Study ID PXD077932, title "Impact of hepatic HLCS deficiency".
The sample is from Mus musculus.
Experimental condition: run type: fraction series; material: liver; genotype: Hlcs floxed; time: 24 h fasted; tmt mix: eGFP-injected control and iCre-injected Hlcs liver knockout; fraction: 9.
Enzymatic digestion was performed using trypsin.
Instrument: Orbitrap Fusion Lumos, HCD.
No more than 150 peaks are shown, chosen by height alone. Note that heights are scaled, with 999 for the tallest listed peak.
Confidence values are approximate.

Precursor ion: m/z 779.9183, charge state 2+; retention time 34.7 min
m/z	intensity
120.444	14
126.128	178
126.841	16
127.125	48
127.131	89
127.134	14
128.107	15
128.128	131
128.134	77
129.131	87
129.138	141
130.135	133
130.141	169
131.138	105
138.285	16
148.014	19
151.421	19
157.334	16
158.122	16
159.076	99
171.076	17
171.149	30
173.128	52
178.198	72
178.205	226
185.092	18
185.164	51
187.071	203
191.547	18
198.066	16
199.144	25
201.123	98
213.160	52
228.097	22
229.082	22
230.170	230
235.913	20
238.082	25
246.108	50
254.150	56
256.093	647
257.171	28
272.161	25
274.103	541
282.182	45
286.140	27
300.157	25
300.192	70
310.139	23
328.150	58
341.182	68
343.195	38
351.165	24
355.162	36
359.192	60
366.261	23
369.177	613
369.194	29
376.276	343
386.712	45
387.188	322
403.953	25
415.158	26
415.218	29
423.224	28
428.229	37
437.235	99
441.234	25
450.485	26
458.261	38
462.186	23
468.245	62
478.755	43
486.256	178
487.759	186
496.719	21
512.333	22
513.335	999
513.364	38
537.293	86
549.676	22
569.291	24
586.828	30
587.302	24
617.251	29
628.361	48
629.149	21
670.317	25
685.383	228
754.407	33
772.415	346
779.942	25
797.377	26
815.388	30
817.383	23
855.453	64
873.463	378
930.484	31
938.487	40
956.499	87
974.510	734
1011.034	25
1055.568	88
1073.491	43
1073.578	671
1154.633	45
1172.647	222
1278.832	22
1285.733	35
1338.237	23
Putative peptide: DASLVVTTSGDHK(+229.16)
Confidence: 99%
Modified residues: a TMT 6/10/11-plex tag on K13 | Formula: C63[13C]4H112N17[15N]O24 | Explained intensity: 85% | Bonds covered: 11 of 12 | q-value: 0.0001 | Order not fixed by the main ion series: D1-A2
Peaks accounted for: 126.128 = tag reporter, 127.125 = tag reporter, 127.131 = tag reporter, 127.134 = tag reporter, 128.128 = tag reporter, 128.134 = tag reporter, 129.131 = tag reporter, 129.138 = tag reporter, 130.135 = tag reporter, 130.141 = tag reporter, 131.138 = tag reporter, 159.076 = a2, 171.149 = int VV-CO, 173.128 = int SL-CO, 185.164 = int LV-CO, 187.071 = b2, 199.144 = int VV, 201.123 = int SL, 213.160 = int LV, 230.170 = intact tag, 246.108 = a3, 254.150 = int ASL-H2O, 256.093 = b3-H2O, 272.161 = int ASL, 274.103 = b3, 282.182 = int SLV-H2O, 300.192 = int SLV, 359.192 = a4, 369.177 = b4-H2O, 376.276 = y1, 387.188 = b4, 428.229 = y6-H2O^2, 437.235 = y6^2, 458.261 = a5, 468.245 = b5-H2O, 478.755 = y7-H2O^2, 486.256 = b5, 487.759 = y7^2, 513.335 = y2, 537.293 = y8^2, 586.828 = y9^2, 628.361 = y3, 685.383 = y4, 754.407 = y5-H2O, 772.415 = y5, 855.453 = y6-H2O, 873.463 = y6, 956.499 = y7-H2O, 974.510 = y7, 1055.568 = y8-H2O, 1073.578 = y8, 1154.633 = y9-H2O, 1172.647 = y9, 1285.733 = y10